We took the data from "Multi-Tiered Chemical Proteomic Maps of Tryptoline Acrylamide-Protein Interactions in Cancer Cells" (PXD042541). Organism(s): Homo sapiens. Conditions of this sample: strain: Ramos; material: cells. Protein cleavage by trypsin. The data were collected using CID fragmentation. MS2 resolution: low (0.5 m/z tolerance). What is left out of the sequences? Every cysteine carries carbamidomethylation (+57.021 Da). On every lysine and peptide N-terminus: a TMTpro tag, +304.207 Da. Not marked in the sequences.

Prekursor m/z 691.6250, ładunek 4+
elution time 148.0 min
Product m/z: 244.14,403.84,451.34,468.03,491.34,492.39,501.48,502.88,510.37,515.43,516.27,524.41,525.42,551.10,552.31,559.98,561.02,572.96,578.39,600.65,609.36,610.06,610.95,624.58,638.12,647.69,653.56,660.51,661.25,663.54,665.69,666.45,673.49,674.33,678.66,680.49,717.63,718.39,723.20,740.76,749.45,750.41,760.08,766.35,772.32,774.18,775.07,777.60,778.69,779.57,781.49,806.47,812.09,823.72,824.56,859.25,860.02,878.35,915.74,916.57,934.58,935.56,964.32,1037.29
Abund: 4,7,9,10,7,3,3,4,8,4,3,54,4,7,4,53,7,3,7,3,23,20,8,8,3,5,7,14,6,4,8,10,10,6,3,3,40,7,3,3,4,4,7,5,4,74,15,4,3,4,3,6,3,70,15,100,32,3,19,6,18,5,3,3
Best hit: WSIDQLAVINPVEIDPEDIHR, 99%
Mods: only the fixed ones | Precursor mass error: +5.2 ppm | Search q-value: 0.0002 | Source protein: Protein aurora borealis (BORA, Q6PGQ7) | Location: 58-78 | Neutral mass: 2762.471 Da | Residues the ladder does not order: I3-D4, P11-D15, P16-R21
What each peak is: y15(2+) at 859.25, y13(2+) at 774.18, y14(2+) at 823.72, b6(2+) at 524.41, b7(2+) at 559.98, y12(2+) at 717.63, b8(2+) at 609.36, y16(2+) at 915.74, b5 at 934.58, y11(2+) at 660.51, b3-H2O at 673.49, b5(2+) at 468.03, b2 at 578.39, b1 at 491.34, b4 at 806.47, b3-H2O iso1 at 674.33, b5 iso1 at 935.56, y6 at 766.35, b1 iso1 at 492.39